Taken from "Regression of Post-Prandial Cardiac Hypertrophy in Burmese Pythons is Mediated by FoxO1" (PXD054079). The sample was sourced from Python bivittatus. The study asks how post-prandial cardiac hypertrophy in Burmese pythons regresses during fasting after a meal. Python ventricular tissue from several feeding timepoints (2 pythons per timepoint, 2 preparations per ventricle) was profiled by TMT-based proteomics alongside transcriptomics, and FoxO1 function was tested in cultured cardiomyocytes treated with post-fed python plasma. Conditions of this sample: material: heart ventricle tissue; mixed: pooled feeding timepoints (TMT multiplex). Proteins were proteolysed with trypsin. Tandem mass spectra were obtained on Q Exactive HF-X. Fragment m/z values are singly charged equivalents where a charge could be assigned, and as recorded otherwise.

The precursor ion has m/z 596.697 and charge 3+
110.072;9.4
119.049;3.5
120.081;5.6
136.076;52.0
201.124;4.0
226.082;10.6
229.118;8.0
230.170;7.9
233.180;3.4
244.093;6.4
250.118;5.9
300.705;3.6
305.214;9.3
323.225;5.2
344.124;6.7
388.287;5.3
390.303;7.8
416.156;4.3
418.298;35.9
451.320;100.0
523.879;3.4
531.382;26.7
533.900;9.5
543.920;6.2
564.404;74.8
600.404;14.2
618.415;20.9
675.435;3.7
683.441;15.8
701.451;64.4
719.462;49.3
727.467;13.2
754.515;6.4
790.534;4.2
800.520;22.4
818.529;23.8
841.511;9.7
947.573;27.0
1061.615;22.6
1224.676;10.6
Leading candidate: [+304.2071]-ILSTVENYLK[+304.2071]
Conf.: almost certain
Mods: a TMTpro tag on the N-terminus and a TMTpro tag on K10
Monoisotopic mass: 1787.0690 Da
Matched intensity: 85%
Precursor neutral mass: 1787.069 Da
Labelled peaks:
* 136.076 = imm(Y)
* 201.124 = int. LS
* 226.082 = int. EN-H2O
* 229.118 = int. VE
* 244.093 = int. EN
* 305.214 = tag ion
* 390.303 = a1
* 418.298 = b1
* 451.320 = y1
* 531.382 = b2
* 564.404 = y2
* 600.404 = b3-H2O
* 618.415 = b3
* 701.451 = b4-H2O
* 719.462 = b4
* 727.467 = y3
* 790.534 = a5
* 800.520 = b5-H2O
* 818.529 = b5
* 841.511 = y4
* 947.573 = b6
* 1061.615 = b7
* 1224.676 = b8